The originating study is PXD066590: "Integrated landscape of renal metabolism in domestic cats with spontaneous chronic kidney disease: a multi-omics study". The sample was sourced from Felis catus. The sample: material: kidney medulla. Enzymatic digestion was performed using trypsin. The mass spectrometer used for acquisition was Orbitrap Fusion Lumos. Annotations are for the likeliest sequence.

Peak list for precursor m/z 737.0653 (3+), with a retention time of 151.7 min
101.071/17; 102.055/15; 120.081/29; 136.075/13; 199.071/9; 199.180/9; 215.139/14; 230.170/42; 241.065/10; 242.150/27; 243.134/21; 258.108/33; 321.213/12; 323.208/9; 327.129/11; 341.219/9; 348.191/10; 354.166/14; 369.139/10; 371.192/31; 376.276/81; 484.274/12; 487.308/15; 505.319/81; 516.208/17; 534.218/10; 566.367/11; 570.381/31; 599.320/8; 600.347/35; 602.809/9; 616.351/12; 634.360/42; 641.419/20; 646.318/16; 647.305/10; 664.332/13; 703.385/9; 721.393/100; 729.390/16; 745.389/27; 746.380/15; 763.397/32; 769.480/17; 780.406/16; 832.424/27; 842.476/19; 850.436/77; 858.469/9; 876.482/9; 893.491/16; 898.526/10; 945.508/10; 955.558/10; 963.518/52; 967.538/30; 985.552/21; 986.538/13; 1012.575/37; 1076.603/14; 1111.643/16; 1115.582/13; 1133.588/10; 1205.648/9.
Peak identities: 101.07 a1, 102.06 immonium E, 120.08 immonium F, 199.07 b2-NH3, 215.14 internal EI-CO, 230.17 cleaved tag, 242.15 internal LQ, 243.13 internal EI, 258.11 internal QE, 341.22 internal VLQ, 348.19 internal SFL, 371.19 internal LQE, 376.28 y1, 484.27 internal LQEI, 487.31 y2-H2O, 505.32 y2, 534.22 b5-NH3, 616.35 y3-H2O, 634.36 y3, 646.32 b6-H2O, 647.31 b6-NH3, 664.33 b6, 703.39 y4-H2O, 721.39 y4, 745.39 b7-H2O, 763.40 b7, 832.42 y5-H2O, 850.44 y5, 858.47 b8-H2O, 876.48 b8, 945.51 y6-H2O, 963.52 y6, 986.54 b9-H2O, 1076.60 y7, 1115.58 b10-H2O, 1133.59 b10, 1205.65 y8
Call: QSTSFLVLQEILESEEK[+229.1629], near certain
Modifications: a TMT 6/10/11-plex tag on K17; Elemental formula: C95[13C]4H162N21[15N]O34; Monoisotopic mass: 2208.1728 Da; Error: +0.6 ppm; Cleavages seen: 11 of 16; Protein match: PDZ and LIM domain 1 (PDLIM1, A0ABI7XWP8); Position in protein: 246-262; Taxon: Felis catus; Measured neutral mass: 2208.174 Da